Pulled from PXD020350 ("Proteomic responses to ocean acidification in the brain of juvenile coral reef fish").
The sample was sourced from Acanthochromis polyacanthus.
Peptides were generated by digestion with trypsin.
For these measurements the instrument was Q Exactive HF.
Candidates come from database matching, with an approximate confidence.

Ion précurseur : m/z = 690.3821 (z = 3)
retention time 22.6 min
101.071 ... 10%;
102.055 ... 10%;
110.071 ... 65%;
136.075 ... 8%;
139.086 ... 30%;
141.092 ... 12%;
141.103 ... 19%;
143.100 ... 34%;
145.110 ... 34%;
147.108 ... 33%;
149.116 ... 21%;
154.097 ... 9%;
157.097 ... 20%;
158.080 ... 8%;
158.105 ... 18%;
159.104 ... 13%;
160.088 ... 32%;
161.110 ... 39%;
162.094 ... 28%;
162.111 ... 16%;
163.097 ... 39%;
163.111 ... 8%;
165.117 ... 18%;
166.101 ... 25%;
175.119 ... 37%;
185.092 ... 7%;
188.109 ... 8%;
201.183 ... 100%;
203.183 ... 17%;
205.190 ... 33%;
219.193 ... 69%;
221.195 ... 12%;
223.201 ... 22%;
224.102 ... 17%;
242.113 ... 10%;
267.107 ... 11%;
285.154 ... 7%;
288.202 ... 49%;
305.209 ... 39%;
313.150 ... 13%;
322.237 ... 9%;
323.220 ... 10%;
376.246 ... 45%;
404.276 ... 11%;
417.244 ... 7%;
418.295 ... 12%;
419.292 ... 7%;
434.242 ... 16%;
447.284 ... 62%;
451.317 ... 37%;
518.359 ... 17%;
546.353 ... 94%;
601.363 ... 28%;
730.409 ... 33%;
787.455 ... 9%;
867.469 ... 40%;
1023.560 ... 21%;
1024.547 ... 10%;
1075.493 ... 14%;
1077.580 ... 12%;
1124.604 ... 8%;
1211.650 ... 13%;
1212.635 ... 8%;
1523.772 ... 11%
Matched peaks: 175.119 is y1 +R, 288.202 is y2 +L, 417.244 is y3 +E, 601.363 is y5 +AL, 730.409 is y6 +E, 867.469 is y7 +H, 434.242 is y7 2+, 1023.560 is y9 +GV, 1124.604 is y10 +T, 1211.650 is y11 +S, 1523.772 is y15, 376.246 is b1 +[iTRAQ8plex]-A, 447.284 is b2 +A, 546.353 is b3 +V, 787.455 is b6 +PSG, 419.292 is a2, 518.359 is a3, 224.102 is int. PSG-H2O, 242.113 is int. PSG, 313.150 is int. PSGA, 102.055 is E immonium, 110.071 is H immonium, 305.209 is whole tag
Best hit: [iTRAQ8plex]-AAVPSGASTGVHEALELR (confidence 0.99)
PTMs: an iTRAQ 8-plex tag on the N-terminus | Intensity explained: 42% | Backbone bonds with an ion: 13 of 17 | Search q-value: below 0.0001 | Stretches of unproven order: P4-G6, G10-V11, A14-L15